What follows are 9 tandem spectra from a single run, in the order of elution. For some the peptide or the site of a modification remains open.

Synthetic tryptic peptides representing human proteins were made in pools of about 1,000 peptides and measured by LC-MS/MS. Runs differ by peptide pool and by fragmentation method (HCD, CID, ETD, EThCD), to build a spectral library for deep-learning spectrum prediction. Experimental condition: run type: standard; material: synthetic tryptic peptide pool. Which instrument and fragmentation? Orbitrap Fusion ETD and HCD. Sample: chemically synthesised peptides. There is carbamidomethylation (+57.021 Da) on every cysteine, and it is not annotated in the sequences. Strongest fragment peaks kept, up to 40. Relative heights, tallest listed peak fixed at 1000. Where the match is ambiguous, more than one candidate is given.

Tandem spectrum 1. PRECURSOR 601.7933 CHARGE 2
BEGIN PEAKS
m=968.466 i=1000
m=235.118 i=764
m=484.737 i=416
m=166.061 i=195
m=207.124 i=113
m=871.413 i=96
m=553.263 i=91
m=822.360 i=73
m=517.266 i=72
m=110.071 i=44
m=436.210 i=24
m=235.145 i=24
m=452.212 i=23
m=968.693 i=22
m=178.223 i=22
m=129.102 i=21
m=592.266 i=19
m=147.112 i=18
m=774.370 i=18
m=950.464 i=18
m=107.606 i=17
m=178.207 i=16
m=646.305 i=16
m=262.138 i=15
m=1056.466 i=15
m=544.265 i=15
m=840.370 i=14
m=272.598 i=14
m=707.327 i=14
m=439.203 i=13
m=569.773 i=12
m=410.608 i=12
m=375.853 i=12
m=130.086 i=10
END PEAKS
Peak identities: 110.071 imm H; 129.102 y1-H2O; 130.086 y1-NH3; 147.112 y1; 207.124 a2; 235.118 b2; 262.138 y2; 436.210 y8^2+; 452.212 internal PPQE; 484.737 y9^2+; 517.266 y5; 544.265 y10-H2O^2+; 553.263 y10^2+; 646.305 y6; 774.370 y7; 871.413 y8; 950.464 y9-H2O; 968.466 y9; 1056.466 b10
Putative peptide: PHPPQEPSADK (99%)

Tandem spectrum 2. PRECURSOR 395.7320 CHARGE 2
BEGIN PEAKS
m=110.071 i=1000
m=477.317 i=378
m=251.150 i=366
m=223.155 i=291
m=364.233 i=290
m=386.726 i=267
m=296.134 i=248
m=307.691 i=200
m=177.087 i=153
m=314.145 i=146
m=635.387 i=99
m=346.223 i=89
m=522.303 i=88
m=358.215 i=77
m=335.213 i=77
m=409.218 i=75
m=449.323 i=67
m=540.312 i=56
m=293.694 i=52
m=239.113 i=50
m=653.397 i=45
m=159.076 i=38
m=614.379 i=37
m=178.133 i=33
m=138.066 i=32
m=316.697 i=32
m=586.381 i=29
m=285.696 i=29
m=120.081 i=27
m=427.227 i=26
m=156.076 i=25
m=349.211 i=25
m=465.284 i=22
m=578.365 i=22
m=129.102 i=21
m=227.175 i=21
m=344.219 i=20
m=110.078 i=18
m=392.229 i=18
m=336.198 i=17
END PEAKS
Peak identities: 110.071 imm H; 159.076 y2-H2O; 177.087 y2; 223.155 a2; 227.175 internal LI; 239.113 internal HT; 251.150 b2; 296.134 y3-H2O; 307.691 b5^2+; 314.145 y3; 346.223 b3-H2O; 349.211 b6-H2O^2+; 358.215 b6^2+; 364.233 b3; 386.726 precursor-H2O^2+; 409.218 y4-H2O; 427.227 y4; 449.323 a4; 465.284 internal IIHT; 477.317 b4; 522.303 y5-H2O; 540.312 y5; 586.381 a5; 614.379 b5; 635.387 y6-H2O; 653.397 y6
Putative peptide: HLIIHTG (60%); HLLIHTG (15%); HIIIHTG (15%); HILIHTG (5%)
The I/L forms fit the peaks equally well.

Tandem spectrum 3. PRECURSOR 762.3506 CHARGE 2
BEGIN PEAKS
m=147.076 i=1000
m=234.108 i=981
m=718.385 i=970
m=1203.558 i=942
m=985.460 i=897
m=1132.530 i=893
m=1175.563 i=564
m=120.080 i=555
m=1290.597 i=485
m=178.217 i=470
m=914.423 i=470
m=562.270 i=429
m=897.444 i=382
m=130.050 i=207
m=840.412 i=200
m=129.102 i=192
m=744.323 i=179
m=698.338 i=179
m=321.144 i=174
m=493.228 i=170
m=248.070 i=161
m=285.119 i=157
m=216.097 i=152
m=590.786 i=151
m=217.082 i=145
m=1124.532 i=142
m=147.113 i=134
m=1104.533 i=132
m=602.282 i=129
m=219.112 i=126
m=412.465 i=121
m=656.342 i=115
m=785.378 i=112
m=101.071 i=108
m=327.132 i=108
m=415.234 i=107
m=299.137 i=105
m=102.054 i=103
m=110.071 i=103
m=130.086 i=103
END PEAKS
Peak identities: 101.071 imm Q; 102.054 imm E; 120.080 imm F; 130.050 y1-NH3; 147.076 y1; 216.097 y2-H2O; 217.082 y2-NH3; 219.112 internal AF; 234.108 y2; 321.144 y3; 493.228 b8^2+; 602.282 b10^2+; 656.342 b5; 785.378 b6; 914.423 b7; 985.460 b8; 1104.533 a9; 1132.530 b9; 1175.563 a10; 1203.558 b10; 1290.597 b11
Putative peptide: LQREEEEAFASSQ (99%)

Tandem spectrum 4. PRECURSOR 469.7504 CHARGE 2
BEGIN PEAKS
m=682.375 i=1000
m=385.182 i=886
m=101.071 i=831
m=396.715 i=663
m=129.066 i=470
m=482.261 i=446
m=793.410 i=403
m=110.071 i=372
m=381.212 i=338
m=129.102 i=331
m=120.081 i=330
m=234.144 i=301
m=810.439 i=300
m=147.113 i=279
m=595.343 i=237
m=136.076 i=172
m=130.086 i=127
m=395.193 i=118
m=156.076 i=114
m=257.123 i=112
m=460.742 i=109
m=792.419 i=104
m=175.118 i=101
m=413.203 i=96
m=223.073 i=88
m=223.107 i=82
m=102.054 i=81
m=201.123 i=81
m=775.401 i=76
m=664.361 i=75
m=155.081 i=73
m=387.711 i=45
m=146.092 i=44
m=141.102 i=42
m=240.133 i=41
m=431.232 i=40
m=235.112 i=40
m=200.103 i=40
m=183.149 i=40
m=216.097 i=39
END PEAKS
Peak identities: 101.071 a2; 120.081 imm F; 129.066 b2; 129.102 y1-H2O; 130.086 y1-NH3; 147.113 y1; 200.103 internal AQ; 201.123 internal SL; 216.097 internal QS; 234.144 y2; 235.112 internal FS; 257.123 b3; 381.212 y3; 396.715 y7-H2O^2+; 460.742 precursor-H2O^2+; 482.261 y4; 595.343 y5; 664.361 y6-H2O; 682.375 y6; 793.410 y7-NH3; 810.439 y7
Putative peptide: GAQSLTFSK (99%)

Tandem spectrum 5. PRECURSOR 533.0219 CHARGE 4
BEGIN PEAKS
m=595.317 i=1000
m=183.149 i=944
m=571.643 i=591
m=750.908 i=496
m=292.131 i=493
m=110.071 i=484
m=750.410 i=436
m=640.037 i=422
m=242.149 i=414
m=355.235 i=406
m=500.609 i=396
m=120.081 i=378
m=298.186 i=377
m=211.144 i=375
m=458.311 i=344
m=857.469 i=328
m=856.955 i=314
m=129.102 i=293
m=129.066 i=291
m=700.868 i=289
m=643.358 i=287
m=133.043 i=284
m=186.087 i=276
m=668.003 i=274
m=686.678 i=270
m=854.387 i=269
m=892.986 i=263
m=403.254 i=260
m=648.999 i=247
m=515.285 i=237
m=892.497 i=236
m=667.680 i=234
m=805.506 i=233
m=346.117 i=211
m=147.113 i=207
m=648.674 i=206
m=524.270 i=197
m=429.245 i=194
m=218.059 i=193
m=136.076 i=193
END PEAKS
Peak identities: 110.071 imm H; 129.066 b2; 133.043 imm C(cam); 183.149 internal PL-CO; 186.087 b3; 211.144 internal PL; 218.059 internal GC; 298.186 y5^2+; 346.117 b4; 403.254 y7^2+; 429.245 y12^3+; 458.311 y4; 500.609 y14^3+; 571.643 y16^3+; 595.317 y17^3+; 643.358 y12^2+; 648.674 y18^3+; 648.999 y18^3+ M+1; 667.680 y19^3+; 668.003 y19^3+ M+1; 686.678 y20^3+; 700.868 y13^2+; 750.410 y14^2+; 750.908 y14^2+ M+1; 805.506 y7; 856.955 y16^2+; 857.469 y16^2+ M+1; 892.497 y17^2+; 892.986 y17^2+ M+1
Putative peptide: AGGCANVVDHQGASPLHLAVR (99%)

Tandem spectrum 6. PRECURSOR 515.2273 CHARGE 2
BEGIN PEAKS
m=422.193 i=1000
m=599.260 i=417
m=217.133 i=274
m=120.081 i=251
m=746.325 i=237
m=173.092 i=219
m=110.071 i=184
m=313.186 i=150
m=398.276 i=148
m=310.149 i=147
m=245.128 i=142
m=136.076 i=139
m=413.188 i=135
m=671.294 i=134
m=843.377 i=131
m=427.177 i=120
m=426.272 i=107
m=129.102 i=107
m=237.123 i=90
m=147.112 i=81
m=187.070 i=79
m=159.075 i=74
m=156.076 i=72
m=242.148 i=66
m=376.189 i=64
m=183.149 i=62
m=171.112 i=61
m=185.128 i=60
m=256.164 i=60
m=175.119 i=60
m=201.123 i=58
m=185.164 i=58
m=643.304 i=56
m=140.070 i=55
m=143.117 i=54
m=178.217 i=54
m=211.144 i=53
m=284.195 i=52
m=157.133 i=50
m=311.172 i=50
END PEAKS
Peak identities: 110.071 imm H; 120.081 imm F; 159.075 a2; 173.092 y2; 187.070 b2; 217.133 internal PF-CO; 245.128 internal PF; 310.149 y3; 422.193 y8^2+; 427.177 internal SAMH; 599.260 y6; 671.294 internal PFSAMH; 746.325 y7; 843.377 y8
Putative peptide: ADPFSAMHPG (99%)

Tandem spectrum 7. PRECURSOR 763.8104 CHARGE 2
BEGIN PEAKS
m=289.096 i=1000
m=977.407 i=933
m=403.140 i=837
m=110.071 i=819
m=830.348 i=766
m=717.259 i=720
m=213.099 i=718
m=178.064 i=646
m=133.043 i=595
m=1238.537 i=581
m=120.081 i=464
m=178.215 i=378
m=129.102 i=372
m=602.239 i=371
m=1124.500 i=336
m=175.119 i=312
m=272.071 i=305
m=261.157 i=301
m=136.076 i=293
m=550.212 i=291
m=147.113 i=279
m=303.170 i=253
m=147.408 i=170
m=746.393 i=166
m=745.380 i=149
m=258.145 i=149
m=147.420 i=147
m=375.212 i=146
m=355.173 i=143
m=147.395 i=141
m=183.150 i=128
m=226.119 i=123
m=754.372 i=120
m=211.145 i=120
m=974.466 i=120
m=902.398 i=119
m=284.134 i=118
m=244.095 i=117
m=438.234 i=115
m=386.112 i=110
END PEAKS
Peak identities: 110.071 imm H; 120.081 imm F; 133.043 a1; 213.099 y2; 261.157 internal FI; 272.071 b2-NH3; 284.134 y3; 289.096 b2; 355.173 y4; 386.112 b3-NH3; 403.140 b3; 550.212 b4; 602.239 y6; 717.259 y7; 830.348 y8; 977.407 y9; 1124.500 y10; 1238.537 y11
Putative peptide: CQNFFIDSCAAHG (99%)

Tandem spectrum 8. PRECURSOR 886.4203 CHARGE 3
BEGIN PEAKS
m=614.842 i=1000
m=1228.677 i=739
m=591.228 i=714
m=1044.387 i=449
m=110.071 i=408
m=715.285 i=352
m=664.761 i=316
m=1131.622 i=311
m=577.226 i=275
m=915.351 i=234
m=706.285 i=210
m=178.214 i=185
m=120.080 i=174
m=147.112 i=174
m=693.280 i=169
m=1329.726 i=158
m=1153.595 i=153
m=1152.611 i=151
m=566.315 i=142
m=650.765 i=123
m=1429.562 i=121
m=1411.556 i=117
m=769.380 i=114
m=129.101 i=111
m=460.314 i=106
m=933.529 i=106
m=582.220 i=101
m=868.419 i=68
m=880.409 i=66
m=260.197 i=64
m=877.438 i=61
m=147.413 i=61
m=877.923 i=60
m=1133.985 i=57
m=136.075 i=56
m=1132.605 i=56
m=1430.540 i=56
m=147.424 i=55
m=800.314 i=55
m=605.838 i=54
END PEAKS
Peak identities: 110.071 imm H; 120.080 imm F; 129.101 y1-H2O; 147.112 y1; 260.197 y2; 460.314 y4; 566.315 y11^2+; 582.220 b10-H2O^2+; 591.228 b10^2+; 605.838 y12-H2O^2+; 614.842 y12^2+; 664.761 b11^2+; 706.285 b12-H2O^2+; 715.285 b12^2+; 800.314 b7; 880.409 precursor-H2O^3+; 915.351 b8; 933.529 y9; 1044.387 b9; 1131.622 y11; 1133.985 b21-H2O^2+; 1228.677 y12; 1329.726 y13; 1411.556 b12-H2O; 1429.562 b12
Putative peptide: GDIHFDDDEHFTPPTSDTGISLLK (90%)

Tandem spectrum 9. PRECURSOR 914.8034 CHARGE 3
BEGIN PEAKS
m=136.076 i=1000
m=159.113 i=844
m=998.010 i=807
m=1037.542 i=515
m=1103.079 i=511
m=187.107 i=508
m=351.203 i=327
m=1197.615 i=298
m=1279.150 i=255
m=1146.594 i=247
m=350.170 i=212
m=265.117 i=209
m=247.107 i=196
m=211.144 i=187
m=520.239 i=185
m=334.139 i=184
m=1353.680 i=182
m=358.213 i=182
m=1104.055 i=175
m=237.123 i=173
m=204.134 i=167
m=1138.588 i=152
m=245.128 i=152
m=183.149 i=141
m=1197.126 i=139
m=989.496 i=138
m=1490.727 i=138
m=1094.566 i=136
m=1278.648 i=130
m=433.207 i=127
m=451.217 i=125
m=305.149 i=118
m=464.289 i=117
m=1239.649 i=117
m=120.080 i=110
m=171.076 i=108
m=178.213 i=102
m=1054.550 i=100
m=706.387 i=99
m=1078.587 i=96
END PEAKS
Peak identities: 120.080 imm F; 136.076 imm Y; 159.113 a2; 183.149 internal PL-CO; 187.107 b2; 204.134 y2; 211.144 internal PL; 237.123 internal YT-CO; 245.128 internal PF; 247.107 internal YT-H2O; 265.117 internal YT; 350.170 b3; 351.203 y3; 358.213 internal LPF; 433.207 b4-H2O; 451.217 b4; 464.289 y4; 520.239 b5-H2O; 706.387 y6; 989.496 y17-NH3^2+; 998.010 y17^2+; 1037.542 y9; 1054.550 y18^2+; 1094.566 y19-NH3^2+; 1103.079 y19^2+; 1138.588 y10; 1146.594 y20^2+; 1197.126 y21^2+; 1197.615 y21^2+ M+1; 1278.648 y22^2+; 1279.150 y22^2+ M+1; 1353.680 y12; 1490.727 y13
Putative peptide: SVYTSPLPFIFHNTTPSFNQLFGK (99%)